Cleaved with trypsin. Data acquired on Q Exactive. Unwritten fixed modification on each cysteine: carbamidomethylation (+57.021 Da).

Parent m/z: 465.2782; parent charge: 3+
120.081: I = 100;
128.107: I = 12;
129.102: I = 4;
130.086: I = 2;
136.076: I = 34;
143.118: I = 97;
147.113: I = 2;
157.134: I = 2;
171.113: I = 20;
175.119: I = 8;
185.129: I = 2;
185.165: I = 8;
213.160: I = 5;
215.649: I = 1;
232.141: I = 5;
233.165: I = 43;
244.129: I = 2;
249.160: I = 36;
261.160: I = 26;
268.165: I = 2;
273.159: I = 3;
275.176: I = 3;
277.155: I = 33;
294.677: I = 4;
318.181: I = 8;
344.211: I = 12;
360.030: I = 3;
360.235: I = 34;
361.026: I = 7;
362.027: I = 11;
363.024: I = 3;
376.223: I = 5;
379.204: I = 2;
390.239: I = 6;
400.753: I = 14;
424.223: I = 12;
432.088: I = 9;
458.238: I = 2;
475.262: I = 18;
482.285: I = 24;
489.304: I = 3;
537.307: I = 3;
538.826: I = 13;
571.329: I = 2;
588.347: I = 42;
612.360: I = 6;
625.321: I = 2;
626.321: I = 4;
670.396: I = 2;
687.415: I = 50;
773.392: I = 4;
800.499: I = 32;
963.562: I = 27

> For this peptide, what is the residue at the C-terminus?
R (arginine).

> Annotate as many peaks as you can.
- y1, 175.119
- y2, 232.141
- y3, 360.235
- y4, 475.262
- y5, 588.347
- y5^2, 294.677
- y6, 687.415
- y6^2, 344.211
- y7, 800.499
- y7^2, 400.753
- y8, 963.562
- y8^2, 482.285
- y9^2, 538.826
- y10^2, 612.360
- b2, 171.113
- b3, 318.181
- y4-NH3, 458.238
- a2, 143.118
- internal-LV-CO, 185.165
- internal-LV, 213.160
- internal-LF-CO, 233.165
- internal-DK, 244.129
- internal-LY-CO, 249.160
- internal-LF, 261.160
- internal-LY, 277.155
- internal-YLV, 376.223
- internal-LYL, 390.239
- internal-FLY, 424.223
- internal-LYLV, 489.304
- internal-LFLY, 537.307
- immonium F, 120.081
- immonium Y, 136.076

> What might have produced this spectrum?
1. GLFLYLVLDKGR (prob. 99%)

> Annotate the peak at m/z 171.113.
m/z 171.113 represents b2, namely the first 2 residues (GL), charge 1+.

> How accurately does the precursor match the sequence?
Theory gives m/z 465.2783; the error is then -0.1 ppm.

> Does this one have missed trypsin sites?
Missed after K10; count 1.

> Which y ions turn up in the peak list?
y1, y2, y3, y4, y5, y6, y7, y8, y9 and y10.